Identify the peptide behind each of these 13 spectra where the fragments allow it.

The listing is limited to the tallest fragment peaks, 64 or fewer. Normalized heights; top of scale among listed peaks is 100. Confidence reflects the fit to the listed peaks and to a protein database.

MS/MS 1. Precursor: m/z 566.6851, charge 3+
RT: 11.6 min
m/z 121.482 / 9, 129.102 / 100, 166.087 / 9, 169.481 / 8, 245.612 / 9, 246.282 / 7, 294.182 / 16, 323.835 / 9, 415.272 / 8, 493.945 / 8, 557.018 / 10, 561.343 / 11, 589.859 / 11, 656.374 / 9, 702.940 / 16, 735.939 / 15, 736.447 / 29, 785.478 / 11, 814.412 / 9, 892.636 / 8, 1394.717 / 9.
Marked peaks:
ion	m/z
y1	166.087
y2	294.182
y5	656.374
b13(2+)	702.940
y13(2+)	735.939
y14(2+)	785.478
Assignment: KVTKGKGSKKSFKKF
Reliability: 0.90
Other candidates: none
Chemical formula: C79H136N22O19 | Precursor error: -1.0 ppm | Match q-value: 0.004

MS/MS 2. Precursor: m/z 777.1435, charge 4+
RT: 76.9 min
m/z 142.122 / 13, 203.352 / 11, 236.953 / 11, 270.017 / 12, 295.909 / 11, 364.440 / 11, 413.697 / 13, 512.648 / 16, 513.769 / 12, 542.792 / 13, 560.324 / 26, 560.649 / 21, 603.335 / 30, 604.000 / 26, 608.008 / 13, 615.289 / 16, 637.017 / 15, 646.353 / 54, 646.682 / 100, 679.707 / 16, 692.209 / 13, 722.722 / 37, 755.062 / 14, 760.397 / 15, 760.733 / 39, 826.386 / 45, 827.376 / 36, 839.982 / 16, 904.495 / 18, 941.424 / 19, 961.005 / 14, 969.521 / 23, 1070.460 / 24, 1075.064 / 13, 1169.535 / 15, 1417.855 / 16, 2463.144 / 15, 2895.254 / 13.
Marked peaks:
ion	m/z
y6(2+)	413.697
b15(3+)	560.324
b16(3+)	603.335
y4	615.289
b17(3+)	646.353
b17(3+) isotope	646.682
b20(3+)	760.733
y6	826.386
b15(2+)	839.982
b16(2+)	904.495
y7	941.424
y8	1070.460
y9	1169.535
Assignment: DVRSNRVRALLGLNNEEVEN[+0.9840]PNYRNY
Reliability: 0.80
Other candidates: DVRSNRVRALLGLNNEEVENPN[+0.9840]YRNY (prob. 0.05)
The fragments leave the site open.

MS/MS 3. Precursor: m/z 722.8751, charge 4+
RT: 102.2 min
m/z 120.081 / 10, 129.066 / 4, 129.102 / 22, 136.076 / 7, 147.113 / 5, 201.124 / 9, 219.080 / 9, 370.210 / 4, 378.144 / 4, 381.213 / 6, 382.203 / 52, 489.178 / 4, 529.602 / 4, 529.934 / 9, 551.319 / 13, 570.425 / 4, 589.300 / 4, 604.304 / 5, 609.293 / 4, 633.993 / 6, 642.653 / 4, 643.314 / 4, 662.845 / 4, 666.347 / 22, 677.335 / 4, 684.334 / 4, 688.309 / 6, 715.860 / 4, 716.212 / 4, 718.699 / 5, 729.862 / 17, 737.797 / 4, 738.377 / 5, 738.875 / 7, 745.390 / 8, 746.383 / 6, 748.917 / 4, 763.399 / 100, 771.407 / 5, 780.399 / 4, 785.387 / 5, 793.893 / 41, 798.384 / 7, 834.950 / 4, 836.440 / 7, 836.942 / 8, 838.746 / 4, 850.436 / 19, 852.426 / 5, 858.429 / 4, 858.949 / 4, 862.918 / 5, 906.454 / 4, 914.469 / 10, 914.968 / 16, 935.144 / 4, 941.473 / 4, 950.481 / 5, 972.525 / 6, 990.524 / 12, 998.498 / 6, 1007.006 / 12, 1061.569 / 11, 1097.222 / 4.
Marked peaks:
ion	m/z
imm(F)	120.081
int(AG)	129.066
y1-H2O	129.102
y1	147.113
int(LS)	201.124
a2	219.080
int(LQQ)	370.210
y3	381.213
y7(2+)	382.203
b4	489.178
b13(3+)	529.602
y5	551.319
b10(2+)	609.293
y6	666.347
b6	688.309
b12(2+)	729.862
y7-H2O	745.390
y7	763.399
y15-NH3(2+)	771.407
b13-NH3(2+)	785.387
b13(2+)	793.893
b14(2+)	850.436
b15(2+)	914.469
b15(2+) isotope	914.968
b16-NH3(2+)	941.473
y10-H2O	972.525
y10	990.524
b18-NH3(2+)	998.498
b18(2+)	1007.006
y11	1061.569
Assignment: DMNQKAMLERLQQIQAGGLPN[+0.9840]GLSFK
Reliability: 0.99
Other candidates: none
Chemical formula: C124H206N36O39S2 | Precursor error: +1.0 ppm | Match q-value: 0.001

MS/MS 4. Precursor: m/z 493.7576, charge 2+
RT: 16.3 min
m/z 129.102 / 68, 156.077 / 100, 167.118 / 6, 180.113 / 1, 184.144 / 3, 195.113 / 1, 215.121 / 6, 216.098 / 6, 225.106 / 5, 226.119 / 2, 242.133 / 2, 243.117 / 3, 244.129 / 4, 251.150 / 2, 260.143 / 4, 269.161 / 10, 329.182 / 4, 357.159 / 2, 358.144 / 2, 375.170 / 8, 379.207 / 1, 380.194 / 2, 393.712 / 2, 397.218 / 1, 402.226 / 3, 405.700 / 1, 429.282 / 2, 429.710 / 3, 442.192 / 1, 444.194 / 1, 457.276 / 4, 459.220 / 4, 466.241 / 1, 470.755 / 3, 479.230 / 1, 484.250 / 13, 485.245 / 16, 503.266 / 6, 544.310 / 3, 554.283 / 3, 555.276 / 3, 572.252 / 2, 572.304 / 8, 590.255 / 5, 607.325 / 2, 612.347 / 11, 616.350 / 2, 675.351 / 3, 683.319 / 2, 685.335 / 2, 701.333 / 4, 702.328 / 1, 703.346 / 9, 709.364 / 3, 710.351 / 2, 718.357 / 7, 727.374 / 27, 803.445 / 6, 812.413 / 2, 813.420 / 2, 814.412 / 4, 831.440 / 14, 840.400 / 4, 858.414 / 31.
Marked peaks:
ion	m/z
y1	156.077
int(SQ)	216.098
b2-H2O	242.133
b2-NH3	243.117
int(DK)	244.129
y2-H2O	251.150
b2	260.143
y2	269.161
int(SQI)	329.182
b3-H2O	357.159
b3-NH3	358.144
b3	375.170
y3-H2O	379.207
y3-NH3	380.194
y3	397.218
y7(2+)	429.710
int(KSQI)	457.276
int(DKSQ)	459.220
y4-H2O	466.241
y4	484.250
p-NH3(2+)	485.245
b4	503.266
y5	612.347
b6-NH3	701.333
y6-H2O	709.364
y6-NH3	710.351
b6	718.357
y6	727.374
a7	803.445
b7-NH3	814.412
b7	831.440
y7-H2O	840.400
y7	858.414
Assignment: KMDKSQIH
Reliability: 0.99
Other candidates: none
Chemical formula: C41H71N13O13S | Precursor error: -0.9 ppm | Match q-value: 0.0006

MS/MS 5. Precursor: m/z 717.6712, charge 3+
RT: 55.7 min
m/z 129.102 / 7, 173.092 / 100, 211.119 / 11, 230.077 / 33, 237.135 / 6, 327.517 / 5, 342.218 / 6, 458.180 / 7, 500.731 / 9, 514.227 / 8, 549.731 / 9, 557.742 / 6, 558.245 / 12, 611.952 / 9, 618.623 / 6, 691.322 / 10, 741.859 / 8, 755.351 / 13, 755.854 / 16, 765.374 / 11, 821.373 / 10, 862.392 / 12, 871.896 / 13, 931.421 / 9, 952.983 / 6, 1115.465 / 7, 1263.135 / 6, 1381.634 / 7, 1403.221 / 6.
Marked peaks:
ion	m/z
y2	173.092
b2	230.077
int(HV)	237.135
b8(2+)	514.227
b9(2+)	557.742
b9(2+) isotope	558.245
b12(2+)	691.322
b13(2+)	755.351
b13(2+) isotope	755.854
b15-H2O(2+)	862.392
b12	1381.634
Assignment: DNLKMC[+57.0215]QHSPAVQMTHVPG as its M+1 isotope
Reliability: 0.90
Other candidates: none
Chemical formula: C89H144N28O28S3 | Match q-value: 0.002

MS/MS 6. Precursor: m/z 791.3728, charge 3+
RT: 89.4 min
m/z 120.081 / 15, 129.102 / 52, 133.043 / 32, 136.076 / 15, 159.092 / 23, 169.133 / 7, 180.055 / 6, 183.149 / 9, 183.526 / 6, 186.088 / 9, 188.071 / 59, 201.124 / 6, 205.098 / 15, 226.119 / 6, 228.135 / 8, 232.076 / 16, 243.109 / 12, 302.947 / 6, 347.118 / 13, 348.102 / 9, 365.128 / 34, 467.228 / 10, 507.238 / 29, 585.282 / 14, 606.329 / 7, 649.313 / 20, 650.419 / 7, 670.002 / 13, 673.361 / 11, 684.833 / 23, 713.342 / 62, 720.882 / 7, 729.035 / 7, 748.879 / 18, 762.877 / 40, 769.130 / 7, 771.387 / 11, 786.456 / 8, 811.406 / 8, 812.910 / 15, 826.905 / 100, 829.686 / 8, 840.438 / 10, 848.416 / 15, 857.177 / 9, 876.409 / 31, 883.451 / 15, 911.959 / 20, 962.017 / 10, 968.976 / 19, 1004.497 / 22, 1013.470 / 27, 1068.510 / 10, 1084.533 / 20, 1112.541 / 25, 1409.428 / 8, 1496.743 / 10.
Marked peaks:
ion	m/z
imm(C(cam))	133.043
imm(W)	159.092
int(GQ)	186.088
int(IS)	201.124
y1	205.098
int(VQ)	228.135
int(AC[+57.0215])	232.076
int(GNA)	243.109
y2-H2O	347.118
y2	365.128
b8(2+)	507.238
b10(2+)	585.282
b11(2+)	649.313
b12(2+)	684.833
b13(2+)	713.342
b14(2+)	762.877
b15(2+)	826.905
a7	848.416
b7	876.409
b16(2+)	883.451
b17(2+)	911.959
b18(2+)	968.976
b19(2+)	1004.497
b8	1013.470
b9	1112.541
Assignment: MREC[+57.0215]ISVHVGQAGVQIGNAC[+57.0215]W
Reliability: 0.99
Other candidates: none
Chemical formula: C99H158N32O30S3 | Precursor error: -0.8 ppm | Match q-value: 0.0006

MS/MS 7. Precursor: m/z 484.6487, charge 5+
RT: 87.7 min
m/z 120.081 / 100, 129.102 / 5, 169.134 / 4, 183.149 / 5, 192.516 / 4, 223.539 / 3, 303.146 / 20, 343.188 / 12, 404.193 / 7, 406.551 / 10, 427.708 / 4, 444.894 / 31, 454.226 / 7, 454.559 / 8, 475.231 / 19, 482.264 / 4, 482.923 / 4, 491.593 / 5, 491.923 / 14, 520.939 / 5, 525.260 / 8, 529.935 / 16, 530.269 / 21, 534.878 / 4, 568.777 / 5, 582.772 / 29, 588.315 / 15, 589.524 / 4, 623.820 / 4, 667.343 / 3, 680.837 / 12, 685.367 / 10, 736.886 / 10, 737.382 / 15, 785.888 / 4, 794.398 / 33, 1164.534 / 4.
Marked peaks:
ion	m/z
imm(F)	120.081
y2	303.146
y6(2+)	343.188
y3	404.193
b12(3+)	454.226
b12(3+) isotope	454.559
y4	475.231
b13(3+)	491.923
b14(3+)	529.935
b14(3+) isotope	530.269
b10(2+)	582.772
y5	588.315
b12(2+)	680.837
y6	685.367
b13(2+)	737.382
b14-NH3(2+)	785.888
b14(2+)	794.398
b10	1164.534
Assignment: DPQKRGSEEHPVINFPLATHF
Reliability: 0.90
Other candidates: none
Chemical formula: C109H163N31O32 | Precursor error: -0.4 ppm | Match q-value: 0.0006

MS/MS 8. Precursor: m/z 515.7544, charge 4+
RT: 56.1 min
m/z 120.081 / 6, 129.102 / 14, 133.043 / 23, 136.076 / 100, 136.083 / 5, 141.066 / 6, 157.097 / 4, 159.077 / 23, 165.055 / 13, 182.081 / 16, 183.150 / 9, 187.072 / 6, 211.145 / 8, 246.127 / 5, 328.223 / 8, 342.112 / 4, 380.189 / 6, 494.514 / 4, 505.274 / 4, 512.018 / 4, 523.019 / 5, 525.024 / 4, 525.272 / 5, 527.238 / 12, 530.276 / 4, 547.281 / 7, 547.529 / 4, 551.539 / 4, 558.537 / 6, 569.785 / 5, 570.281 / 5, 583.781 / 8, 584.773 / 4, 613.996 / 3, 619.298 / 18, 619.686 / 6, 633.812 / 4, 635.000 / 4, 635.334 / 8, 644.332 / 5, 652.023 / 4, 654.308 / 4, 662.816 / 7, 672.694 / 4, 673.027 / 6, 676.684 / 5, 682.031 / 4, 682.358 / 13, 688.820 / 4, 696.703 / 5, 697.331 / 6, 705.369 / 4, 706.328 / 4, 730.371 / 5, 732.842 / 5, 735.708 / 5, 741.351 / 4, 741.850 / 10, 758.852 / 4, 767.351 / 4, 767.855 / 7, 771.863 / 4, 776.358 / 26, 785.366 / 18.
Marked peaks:
ion	m/z
imm(C(cam))	133.043
imm(Y)	136.076
int(AS-H2O)	141.066
int(AS)	159.077
int(PL-CO)	183.150
int(PL)	211.145
y3	328.223
b9(2+)	527.238
b10(2+)	583.781
b11(2+)	619.298
b12-NH3(2+)	654.308
b12(2+)	662.816
b13-H2O(2+)	697.331
b13(2+)	706.328
b14-H2O(2+)	732.842
b14(2+)	741.850
b15-H2O(2+)	776.358
b15(2+)	785.366
Assignment: ARNKDNHC[+57.0215]GIASSASYPLV
Reliability: 0.90
Other candidates: none
Chemical formula: C86H138N28O29S | Precursor error: -1.0 ppm | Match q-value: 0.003

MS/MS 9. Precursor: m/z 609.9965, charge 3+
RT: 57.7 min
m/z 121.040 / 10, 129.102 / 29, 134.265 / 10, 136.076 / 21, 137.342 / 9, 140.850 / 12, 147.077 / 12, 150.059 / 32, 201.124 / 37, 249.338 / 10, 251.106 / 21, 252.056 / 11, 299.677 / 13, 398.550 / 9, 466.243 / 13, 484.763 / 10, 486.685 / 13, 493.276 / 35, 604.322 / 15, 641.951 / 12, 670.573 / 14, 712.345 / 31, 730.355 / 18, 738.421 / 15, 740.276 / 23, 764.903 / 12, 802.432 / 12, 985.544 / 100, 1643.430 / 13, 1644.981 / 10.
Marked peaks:
ion	m/z
imm(Y)	136.076
y1	147.077
int(SL)	201.124
b5	466.243
y8-NH3(2+)	484.763
y8(2+)	493.276
p-NH3(3+)	604.322
b7-H2O	712.345
b7	730.355
y8	985.544
Assignment: HSLAGYTLPLQRKDTQ
Reliability: 0.90
Other candidates: none
Chemical formula: C80H130N24O25 | Precursor error: +2.1 ppm | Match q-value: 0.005

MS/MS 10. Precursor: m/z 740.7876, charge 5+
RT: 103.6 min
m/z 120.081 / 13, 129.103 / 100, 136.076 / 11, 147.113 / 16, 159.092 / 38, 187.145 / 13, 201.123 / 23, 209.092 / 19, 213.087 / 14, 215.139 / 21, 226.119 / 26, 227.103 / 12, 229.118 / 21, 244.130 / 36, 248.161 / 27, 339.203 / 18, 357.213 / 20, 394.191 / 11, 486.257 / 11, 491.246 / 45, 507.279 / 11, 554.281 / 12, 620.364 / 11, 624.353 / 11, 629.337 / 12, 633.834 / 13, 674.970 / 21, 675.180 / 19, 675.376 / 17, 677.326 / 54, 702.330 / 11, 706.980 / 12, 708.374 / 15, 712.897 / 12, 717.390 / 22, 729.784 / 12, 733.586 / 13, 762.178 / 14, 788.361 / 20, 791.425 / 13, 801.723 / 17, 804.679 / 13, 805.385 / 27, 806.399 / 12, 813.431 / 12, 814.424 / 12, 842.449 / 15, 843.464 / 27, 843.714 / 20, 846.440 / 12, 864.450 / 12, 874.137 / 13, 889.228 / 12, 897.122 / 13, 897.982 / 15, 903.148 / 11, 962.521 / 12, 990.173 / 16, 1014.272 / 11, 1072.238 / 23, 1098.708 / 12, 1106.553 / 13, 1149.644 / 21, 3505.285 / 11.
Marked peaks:
ion	m/z
imm(F)	120.081
y1-H2O	129.103
y1	147.113
imm(W)	159.092
b2-H2O	226.119
b2-NH3	227.103
b2	244.130
y2	248.161
b3-H2O	339.203
b3	357.213
y7-H2O(2+)	394.191
b4	486.257
y5	491.246
y6	677.326
b6	702.330
y7-NH3	788.361
y7	805.385
y10	1106.553
Assignment: DKLESEIELWKFKFKEANDKLSTLQWGGETK as its M+2 isotope
Reliability: 0.70
Other candidates: DKLESEIELWKFKFKEAN[+0.9840]DKLSTLQWGGETK as its M+1 isotope (prob. 0.20)
The extra dalton could be deamidation or an isotope peak.

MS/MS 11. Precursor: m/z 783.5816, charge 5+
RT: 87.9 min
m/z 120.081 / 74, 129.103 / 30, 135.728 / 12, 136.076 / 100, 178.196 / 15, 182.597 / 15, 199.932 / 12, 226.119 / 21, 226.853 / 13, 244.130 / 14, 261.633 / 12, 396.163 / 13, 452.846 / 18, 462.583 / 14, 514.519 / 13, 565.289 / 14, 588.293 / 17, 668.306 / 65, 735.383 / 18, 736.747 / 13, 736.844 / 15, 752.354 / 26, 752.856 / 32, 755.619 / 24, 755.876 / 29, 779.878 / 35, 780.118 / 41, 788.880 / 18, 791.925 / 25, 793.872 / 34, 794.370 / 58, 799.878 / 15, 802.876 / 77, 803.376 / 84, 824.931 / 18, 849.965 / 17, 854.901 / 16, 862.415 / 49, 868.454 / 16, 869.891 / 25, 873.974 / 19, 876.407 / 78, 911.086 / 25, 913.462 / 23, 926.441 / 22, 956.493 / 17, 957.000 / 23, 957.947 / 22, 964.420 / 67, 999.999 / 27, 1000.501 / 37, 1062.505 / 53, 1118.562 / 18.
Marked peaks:
ion	m/z
imm(F)	120.081
imm(Y)	136.076
b9(2+)	588.293
b10(2+)	668.306
y13(2+)	735.383
b12(2+)	752.354
b12(2+) isotope	752.856
y14(2+)	791.925
b13-H2O(2+)	793.872
b13-NH3(2+)	794.370
b13(2+)	802.876
b13(2+) isotope	803.376
b14(2+)	876.407
y17(2+)	956.493
y17(2+) isotope	957.000
b15(2+)	957.947
y18(2+)	999.999
y18(2+) isotope	1000.501
y10	1118.562
Assignment: DIRNFRC[+57.0215]NVC[+57.0215]PATFYSSNQLLTHIQNTGHKYSA as its M+1 isotope
Reliability: 0.85
Other candidates: something unlisted (prob. 0.15)
Chemical formula: C169H258N52O52S2 | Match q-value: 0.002

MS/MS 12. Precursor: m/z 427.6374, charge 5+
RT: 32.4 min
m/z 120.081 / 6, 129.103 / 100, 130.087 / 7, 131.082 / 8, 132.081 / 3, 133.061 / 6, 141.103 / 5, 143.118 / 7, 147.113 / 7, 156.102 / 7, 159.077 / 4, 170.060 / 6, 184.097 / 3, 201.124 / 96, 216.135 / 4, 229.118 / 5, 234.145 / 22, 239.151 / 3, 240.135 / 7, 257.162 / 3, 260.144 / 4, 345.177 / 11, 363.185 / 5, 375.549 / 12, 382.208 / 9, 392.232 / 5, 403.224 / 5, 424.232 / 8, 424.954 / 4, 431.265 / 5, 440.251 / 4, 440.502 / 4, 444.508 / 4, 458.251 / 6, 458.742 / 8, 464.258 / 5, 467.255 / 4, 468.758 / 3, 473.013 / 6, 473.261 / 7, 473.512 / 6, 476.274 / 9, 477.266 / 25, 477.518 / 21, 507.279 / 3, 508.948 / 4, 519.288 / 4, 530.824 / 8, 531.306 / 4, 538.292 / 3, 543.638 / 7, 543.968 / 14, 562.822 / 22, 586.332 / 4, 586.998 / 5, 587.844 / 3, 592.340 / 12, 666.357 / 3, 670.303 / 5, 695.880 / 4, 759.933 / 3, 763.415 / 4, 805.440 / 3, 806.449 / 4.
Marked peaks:
ion	m/z
y1-H2O	129.103
y1-NH3	130.087
y1	147.113
a2	201.124
y2-H2O	216.135
b2	229.118
y2	234.145
y3-H2O	345.177
y3	363.185
y10(3+)	392.232
y7(2+)	403.224
p-NH3(5+)	424.232
y8-H2O(2+)	458.251
y8-NH3(2+)	458.742
y12(3+)	464.258
y8(2+)	467.255
y4	476.274
y9(2+)	531.306
y10(2+)	587.844
y15(3+)	592.340
y12(2+)	695.880
y13(2+)	759.933
y7	805.440
Assignment: DIMKQKSELKQSNKLESK
Reliability: 0.99
Other candidates: none
Chemical formula: C90H160N26O31S | Precursor error: +2.0 ppm | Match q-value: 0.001

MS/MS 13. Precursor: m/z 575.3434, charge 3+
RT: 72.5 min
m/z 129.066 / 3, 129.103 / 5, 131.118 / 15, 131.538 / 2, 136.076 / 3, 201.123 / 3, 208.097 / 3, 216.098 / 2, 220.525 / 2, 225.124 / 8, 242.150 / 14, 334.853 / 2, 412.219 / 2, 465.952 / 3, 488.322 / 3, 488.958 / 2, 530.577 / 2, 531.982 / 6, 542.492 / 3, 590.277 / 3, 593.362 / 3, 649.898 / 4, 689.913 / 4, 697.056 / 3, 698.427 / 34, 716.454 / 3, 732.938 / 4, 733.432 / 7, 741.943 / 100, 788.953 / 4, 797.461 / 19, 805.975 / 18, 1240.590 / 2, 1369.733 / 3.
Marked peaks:
ion	m/z
int(QS)	216.098
b2-NH3	225.124
b2	242.150
int(SPLN)	412.219
y12(3+)	465.952
y10(2+)	593.362
y11(2+)	649.898
y12-NH3(2+)	689.913
y12(2+)	698.427
y6	716.454
y13-H2O(2+)	732.938
y13-NH3(2+)	733.432
y13(2+)	741.943
y14-NH3(2+)	797.461
y14(2+)	805.975
Assignment: LQSPLNILERRKSVA
Reliability: 0.90
Other candidates: none
Chemical formula: C75H134N24O22 | Precursor error: -1.2 ppm | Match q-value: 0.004

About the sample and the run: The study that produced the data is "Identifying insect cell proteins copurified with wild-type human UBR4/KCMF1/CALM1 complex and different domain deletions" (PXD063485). Biological source: Trichoplusia ni. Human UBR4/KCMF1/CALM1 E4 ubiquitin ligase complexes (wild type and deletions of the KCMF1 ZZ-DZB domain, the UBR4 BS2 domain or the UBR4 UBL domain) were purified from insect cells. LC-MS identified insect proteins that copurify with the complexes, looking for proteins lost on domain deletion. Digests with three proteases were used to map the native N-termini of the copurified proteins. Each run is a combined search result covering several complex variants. Conditions of this sample: strain: High Five cells; material: purified recombinant human UBR4/KCMF1/CALM1 complex with copurified insect proteins; extract: HisTrap affinity and size-exclusion purification. Enzyme: Asp-N. The measurements used Orbitrap Exploris 480 as the mass spectrometer and HCD for fragmentation.